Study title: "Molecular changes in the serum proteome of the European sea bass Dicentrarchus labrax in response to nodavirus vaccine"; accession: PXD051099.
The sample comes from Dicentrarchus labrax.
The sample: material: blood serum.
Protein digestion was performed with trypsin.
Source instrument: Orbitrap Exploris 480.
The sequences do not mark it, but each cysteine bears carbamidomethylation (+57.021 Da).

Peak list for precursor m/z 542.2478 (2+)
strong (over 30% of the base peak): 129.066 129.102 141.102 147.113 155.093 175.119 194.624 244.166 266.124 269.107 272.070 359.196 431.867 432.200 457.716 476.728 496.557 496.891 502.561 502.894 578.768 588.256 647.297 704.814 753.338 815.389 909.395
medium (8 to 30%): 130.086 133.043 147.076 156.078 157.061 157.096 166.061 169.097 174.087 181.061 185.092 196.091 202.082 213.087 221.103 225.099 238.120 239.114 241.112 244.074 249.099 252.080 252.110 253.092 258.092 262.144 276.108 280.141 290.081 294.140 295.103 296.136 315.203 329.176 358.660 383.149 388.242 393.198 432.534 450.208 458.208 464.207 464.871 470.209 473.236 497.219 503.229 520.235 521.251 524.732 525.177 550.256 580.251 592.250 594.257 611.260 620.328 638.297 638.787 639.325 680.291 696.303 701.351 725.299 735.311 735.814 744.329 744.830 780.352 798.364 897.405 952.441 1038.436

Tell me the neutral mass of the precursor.
The neutral mass is 1082.481 Da, from (m/z − 1.00728) × 2.

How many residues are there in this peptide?
9 residues.

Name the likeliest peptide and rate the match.
MHNIDNPDK 0.99

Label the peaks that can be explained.
129.102 → y1-H2O
130.086 → y1-NH3
147.113 → y1
241.112 → a2
269.107 → b2
359.196 → y3
383.149 → b3
473.236 → y4
476.728 → y8 2+
588.256 → y5
611.260 → b5
701.351 → y6
725.299 → b6
798.364 → y7-NH3
815.389 → y7
952.441 → y8
Another precursor seems to contribute: HQPSHEECVQMSR, charge 3, m/z 542.23; its peaks: y1 175.119, b2 266.124, b4 450.208, y4 521.251, y6 780.352, y7 909.395, y8 1038.436